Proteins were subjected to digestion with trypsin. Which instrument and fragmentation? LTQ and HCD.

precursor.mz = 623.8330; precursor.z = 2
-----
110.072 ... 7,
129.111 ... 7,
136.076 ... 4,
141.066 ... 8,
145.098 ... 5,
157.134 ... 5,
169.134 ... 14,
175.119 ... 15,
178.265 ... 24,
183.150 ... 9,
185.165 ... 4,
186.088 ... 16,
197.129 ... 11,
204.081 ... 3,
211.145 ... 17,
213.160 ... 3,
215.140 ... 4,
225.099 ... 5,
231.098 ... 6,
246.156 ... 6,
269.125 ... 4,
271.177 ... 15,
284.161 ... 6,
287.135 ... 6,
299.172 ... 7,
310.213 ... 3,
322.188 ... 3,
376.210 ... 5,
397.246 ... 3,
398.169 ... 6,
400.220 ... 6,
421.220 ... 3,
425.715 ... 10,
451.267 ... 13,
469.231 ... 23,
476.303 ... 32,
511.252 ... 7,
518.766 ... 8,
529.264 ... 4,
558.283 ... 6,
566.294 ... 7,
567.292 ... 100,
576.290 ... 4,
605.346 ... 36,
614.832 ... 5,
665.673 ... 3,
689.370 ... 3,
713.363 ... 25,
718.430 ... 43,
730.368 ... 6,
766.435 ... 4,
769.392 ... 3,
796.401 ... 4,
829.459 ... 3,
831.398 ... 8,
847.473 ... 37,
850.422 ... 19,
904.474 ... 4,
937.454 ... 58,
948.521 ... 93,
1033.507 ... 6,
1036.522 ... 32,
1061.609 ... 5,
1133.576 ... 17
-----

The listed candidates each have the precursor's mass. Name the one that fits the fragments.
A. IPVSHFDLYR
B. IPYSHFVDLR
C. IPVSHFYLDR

The answer is IPVSHFDLYR, option A. How many b and y ions match? 16 for A, 6 for B and 14 for C.

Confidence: confident
Peak annotations: {"110.072": "imm H", "136.076": "imm Y", "169.134": "int PV-CO", "175.119": "y1", "183.150": "a2", "197.129": "int PV", "211.145": "b2", "225.099": "int SH", "284.161": "int PVS", "310.213": "b3", "397.246": "b4", "421.220": "int PVSH", "425.715": "y6 2+", "451.267": "y3", "469.231": "y7 2+", "518.766": "y8 2+", "558.283": "y9-H2O 2+", "566.294": "y4", "567.292": "y9 2+", "614.832": "precursor-H2O 2+", "713.363": "y5", "796.401": "b7", "850.422": "y6", "937.454": "y7", "1036.522": "y8", "1133.576": "y9"}